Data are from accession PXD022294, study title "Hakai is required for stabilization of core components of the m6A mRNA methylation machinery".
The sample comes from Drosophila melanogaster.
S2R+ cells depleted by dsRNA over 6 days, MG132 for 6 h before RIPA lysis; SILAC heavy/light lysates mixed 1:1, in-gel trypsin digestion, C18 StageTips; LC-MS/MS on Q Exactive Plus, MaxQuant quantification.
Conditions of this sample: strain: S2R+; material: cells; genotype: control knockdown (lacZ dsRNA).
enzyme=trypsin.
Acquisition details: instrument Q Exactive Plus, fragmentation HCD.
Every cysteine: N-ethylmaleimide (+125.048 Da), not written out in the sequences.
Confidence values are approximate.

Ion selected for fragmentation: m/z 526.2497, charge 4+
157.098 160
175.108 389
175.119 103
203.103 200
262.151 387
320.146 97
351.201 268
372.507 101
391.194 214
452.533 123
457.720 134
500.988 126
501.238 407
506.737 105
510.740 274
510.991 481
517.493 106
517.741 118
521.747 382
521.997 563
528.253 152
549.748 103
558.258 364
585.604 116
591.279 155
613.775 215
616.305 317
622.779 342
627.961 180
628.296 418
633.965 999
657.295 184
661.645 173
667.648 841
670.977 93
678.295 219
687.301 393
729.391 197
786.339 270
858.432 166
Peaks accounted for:
175.119  y1
262.151  y2
391.194  y3
528.253  y4
657.295  y5
786.339  y6
457.720  y7 2+
501.238  y8 2+
558.258  y9 2+
372.507  y9 3+
622.779  y10 2+
687.301  y11 2+
591.279  y14 3+
633.965  y15 3+
667.648  y16 3+
500.988  y16 4+
203.103  b2
616.305  b5
729.391  b6
858.432  b7
320.146  y5-H2O 2+
549.748  y9-NH3 2+
613.775  y10-H2O 2+
678.295  y11-H2O 2+
175.108  a2
521.747  precursor-H2O 4+
521.997  precursor-NH3 4+
Proposed peptide: TTQREIEENSKEEHESR
Posterior probability: 99%
Molecular formula: C83H136N28O36; Calculated mass: 2100.9672 Da; Mass error: +1.2 ppm; Matched intensity: 75%; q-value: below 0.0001; Protein match: Ciz1 zinc finger protein, isoform A (Ciz1, Q9VT61); Position in protein: 522-538; Organism: Drosophila melanogaster